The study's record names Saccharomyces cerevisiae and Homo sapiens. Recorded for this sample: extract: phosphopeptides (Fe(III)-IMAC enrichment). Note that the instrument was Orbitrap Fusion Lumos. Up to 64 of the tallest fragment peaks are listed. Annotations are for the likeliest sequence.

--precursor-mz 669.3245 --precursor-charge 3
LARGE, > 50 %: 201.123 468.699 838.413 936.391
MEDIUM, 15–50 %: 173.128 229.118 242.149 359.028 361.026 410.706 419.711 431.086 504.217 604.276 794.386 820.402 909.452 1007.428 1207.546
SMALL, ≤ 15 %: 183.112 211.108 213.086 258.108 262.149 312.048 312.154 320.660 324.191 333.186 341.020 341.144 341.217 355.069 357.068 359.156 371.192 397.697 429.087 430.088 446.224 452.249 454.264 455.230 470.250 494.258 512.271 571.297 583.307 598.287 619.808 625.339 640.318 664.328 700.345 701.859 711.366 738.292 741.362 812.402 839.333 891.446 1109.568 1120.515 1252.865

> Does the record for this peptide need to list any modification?
Yes, this peptide has phosphorylation on S13.

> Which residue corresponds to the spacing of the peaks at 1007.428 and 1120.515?
The residue mass of leucine or isoleucine (L/I) is 113.084, which matches the gap of 113.087.

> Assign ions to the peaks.
y2 +SR 262.149
y3 +A 333.186
y5 +TH 571.297
y6 +S[Phospho] 738.292
y7 +T 839.333
y8 +P 936.391
y8^2 468.699
y9 +A 1007.428
y9^2 504.217
y10 +L 1120.515
y11 +S 1207.546
y11^2 604.276
b2 +EV 229.118
b6 700.345
y6-H3PO4 640.318
y6-H3PO4^2 320.660
y7-H3PO4 741.362
y8-H3PO4 838.413
y8-H3PO4^2 419.711
y9-H3PO4 909.452
y9-H3PO4^2 455.230
y11-H3PO4 1109.568
b2-H2O 211.108
b3-H2O 324.191
b4-H2O 452.249
a2 201.123
int(LQ) 242.149
int(QE) 258.108
int(QET-H2O) 341.144
int(VLQ) 341.217
int(QET) 359.156
int(LQE) 371.192

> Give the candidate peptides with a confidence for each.
EVLQETVSLAPTS[Phospho]THASR - almost certain

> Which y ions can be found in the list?
y2, y3, y5, y6, y7, y8, y9, y10 and y11.

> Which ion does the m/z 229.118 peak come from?
The ion at m/z 229.118 is b2, corresponding to the first 2 residues (EV), charge 1+.